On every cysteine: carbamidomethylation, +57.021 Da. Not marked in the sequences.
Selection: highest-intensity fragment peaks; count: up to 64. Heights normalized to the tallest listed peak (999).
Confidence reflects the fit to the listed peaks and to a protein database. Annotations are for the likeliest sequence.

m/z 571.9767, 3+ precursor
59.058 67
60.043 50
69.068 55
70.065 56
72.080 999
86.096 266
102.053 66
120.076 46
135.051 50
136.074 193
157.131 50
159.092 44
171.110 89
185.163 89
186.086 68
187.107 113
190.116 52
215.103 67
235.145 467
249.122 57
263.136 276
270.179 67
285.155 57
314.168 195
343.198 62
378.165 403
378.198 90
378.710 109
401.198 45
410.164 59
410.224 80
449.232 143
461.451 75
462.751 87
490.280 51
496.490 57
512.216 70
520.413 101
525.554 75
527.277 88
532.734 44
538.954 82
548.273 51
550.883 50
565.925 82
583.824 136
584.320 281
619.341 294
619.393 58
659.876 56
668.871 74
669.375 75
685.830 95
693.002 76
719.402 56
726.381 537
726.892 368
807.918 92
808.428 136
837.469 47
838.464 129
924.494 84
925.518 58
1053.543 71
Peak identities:
60.043: imm S
70.065: imm P
72.080: imm V
86.096: imm L/I
102.053: imm E
136.074: imm Y
187.107: int DV-CO
215.103: int DV
235.145: a2
263.136: b2
314.168: y5++
378.165: b3
462.751: y8++
490.280: y4
527.277: y9++
548.273: b5
583.824: y10++
619.341: y11++
659.876: y12-H2O++
668.871: y12++
669.375: y12++ iso1
726.381: y13++
807.918: y14++
837.469: y7
924.494: y8
1053.543: y9
Possible identities:
1. VYDVAIESPLHFAPR	high
Formula: C80H120N20O22; Calculated mass: 1712.8886 Da; Mass error: +11.5 ppm; Observed mass: 1712.908 Da

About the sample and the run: The sample material stems from Morus alba. Experimental condition: material: suspension culture cells; extract: total protein, phenol extraction, tryptic digest. The digestion used trypsin. Spectra from 6550 iFunnel Q-TOF LC/MS, fragmentation method CID.